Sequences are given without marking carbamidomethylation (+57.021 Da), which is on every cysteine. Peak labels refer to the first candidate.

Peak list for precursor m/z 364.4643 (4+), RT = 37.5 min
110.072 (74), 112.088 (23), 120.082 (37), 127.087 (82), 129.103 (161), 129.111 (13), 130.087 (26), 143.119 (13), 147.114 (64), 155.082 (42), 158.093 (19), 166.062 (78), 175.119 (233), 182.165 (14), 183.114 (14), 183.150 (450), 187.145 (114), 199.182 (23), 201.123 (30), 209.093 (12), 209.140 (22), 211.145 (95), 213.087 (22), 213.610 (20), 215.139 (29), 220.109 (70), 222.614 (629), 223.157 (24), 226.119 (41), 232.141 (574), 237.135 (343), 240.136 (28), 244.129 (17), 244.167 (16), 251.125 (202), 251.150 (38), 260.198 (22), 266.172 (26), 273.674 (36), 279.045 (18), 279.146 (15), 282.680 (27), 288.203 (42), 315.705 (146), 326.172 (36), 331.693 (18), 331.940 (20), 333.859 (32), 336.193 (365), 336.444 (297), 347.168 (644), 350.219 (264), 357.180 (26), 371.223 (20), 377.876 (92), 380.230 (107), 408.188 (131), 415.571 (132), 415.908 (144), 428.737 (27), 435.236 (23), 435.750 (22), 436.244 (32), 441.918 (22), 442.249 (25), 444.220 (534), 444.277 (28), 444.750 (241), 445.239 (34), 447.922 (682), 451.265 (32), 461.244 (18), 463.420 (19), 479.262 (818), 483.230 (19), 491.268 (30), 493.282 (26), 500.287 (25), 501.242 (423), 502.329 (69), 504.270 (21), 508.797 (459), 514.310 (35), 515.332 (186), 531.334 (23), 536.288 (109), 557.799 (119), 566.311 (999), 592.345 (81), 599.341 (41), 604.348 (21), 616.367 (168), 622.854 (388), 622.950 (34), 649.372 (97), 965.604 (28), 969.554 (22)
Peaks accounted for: y1 at 175.12; y4 at 531.33; y4²⁺ at 266.17; y5²⁺ at 315.71; y6²⁺ at 380.23; y7²⁺ at 444.75; y8²⁺ at 508.80; y9²⁺ at 566.31; y9³⁺ at 377.88; y10²⁺ at 622.85; y10³⁺ at 415.57; y11³⁺ at 447.92; y11⁴⁺ at 336.19; b2 at 211.15; y1-NH3 at 158.09; y4-NH3 at 514.31; y6-H2O²⁺ at 371.22; y8-NH3²⁺ at 500.29; y9-NH3²⁺ at 557.80; a2 at 183.15; int. PID at 326.17; R-NH3 immonium at 112.09; y11⁴⁺ iso1 at 336.44; y10³⁺ iso1 at 415.91
Shortlist:
#1 LPIDKEEVSLRR (99%)
Molecular formula: C63H111N19O20
Monoisotopic mass: 1453.8253 Da
Precursor mass error: +1.9 ppm
Explained intensity: 42%
Cleavages seen: 9 of 11
Source protein: Structural maintenance of chromosomes protein 3 (SMC3, Q9UQE7)
Neutral mass: 1453.828 Da
Order not shown by the fragments: S9-R11

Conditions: The specimen is from Homo sapiens. Digested with trypsin. Tandem mass spectra were obtained by HCD.